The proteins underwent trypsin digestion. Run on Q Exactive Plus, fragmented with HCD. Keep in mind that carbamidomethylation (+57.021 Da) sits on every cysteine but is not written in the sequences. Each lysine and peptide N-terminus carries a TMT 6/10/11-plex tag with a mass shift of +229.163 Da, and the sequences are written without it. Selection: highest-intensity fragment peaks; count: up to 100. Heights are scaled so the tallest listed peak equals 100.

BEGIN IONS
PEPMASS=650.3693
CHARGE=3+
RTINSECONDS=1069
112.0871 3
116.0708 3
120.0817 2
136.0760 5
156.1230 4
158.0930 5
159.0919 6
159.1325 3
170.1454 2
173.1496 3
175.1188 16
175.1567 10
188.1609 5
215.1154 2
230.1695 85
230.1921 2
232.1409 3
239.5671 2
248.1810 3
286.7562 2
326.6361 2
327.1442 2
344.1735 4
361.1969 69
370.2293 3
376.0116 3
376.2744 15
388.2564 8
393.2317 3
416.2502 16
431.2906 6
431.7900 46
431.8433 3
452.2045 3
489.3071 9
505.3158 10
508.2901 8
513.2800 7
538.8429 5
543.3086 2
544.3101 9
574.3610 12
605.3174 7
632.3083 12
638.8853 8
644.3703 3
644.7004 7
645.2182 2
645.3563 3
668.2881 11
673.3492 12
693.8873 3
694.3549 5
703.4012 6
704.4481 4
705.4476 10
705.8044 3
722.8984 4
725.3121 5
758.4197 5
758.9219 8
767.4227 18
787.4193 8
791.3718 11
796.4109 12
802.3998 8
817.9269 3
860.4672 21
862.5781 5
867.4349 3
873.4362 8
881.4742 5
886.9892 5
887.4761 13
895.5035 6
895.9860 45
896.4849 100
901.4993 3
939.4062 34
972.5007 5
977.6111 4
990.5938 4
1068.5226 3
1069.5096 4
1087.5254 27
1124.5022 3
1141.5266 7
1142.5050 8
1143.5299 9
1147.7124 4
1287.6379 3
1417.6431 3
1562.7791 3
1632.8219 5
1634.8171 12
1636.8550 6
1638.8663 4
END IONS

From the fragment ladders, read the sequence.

A precursor at m/z 650.3693 with charge 3+ means a neutral mass of 1948.086 Da.

Here is the y series, read from the C-terminus and starting from water plus a proton (19.018):
y1 376.2744: +357.2566 = K(+229.16)
y2 505.3158: +129.0414 = E
y3 862.5781: +357.2623 = K(+229.16)
y4 977.6111: +115.0330 = D
y6 1147.7124: +170.1013 = a gap consistent with A + V, or G + L/I
Last y -> MH+ (whole peptide): 801.38 = an unassigned stretch

Reading the b ions from the N-terminus, with a proton (1.007) as the start:
b1 416.2502: +415.2429 = W with the terminal +229.16
b2 544.3101: +128.0599 = Q
b3 673.3492: +129.0391 = E
b4 802.3998: +129.0506 = E
b5 873.4362: +71.0364 = A
b6 972.5007: +99.0645 = V
b7 1087.5254: +115.0247 = D
MH+ less water exceeds the last b ion by 843.56, corresponding to an unassigned stretch

Peptide matched to the spectrum: WQEEAVDKEK, computed mass 1948.087 Da.

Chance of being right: 0.99
Explained peaks: 159.0919 Imm-W, 230.1695 tag ion, 376.2744 y(1), 388.2564 a(1), 416.2502 b(1), 431.7900 y(3)^2, 489.3071 y(4)^2, 505.3158 y(2), 538.8429 y(5)^2, 544.3101 b(2), 574.3610 y(6)^2, 638.8853 y(7)^2, 644.3703 parent-H2O^3, 644.7004 parent-NH3^3, 645.3563 a(3), 673.3492 b(3), 703.4012 y(8)^2, 722.8984 b(8)^2, 758.4197 y(9)-H2O^2, 758.9219 y(9)-NH3^2, 767.4227 y(9)^2, 787.4193 b(9)^2, 802.3998 b(4), 862.5781 y(3), 873.4362 b(5), 972.5007 b(6), 977.6111 y(4), 1069.5096 b(7)-H2O, 1087.5254 b(7), 1147.7124 y(6)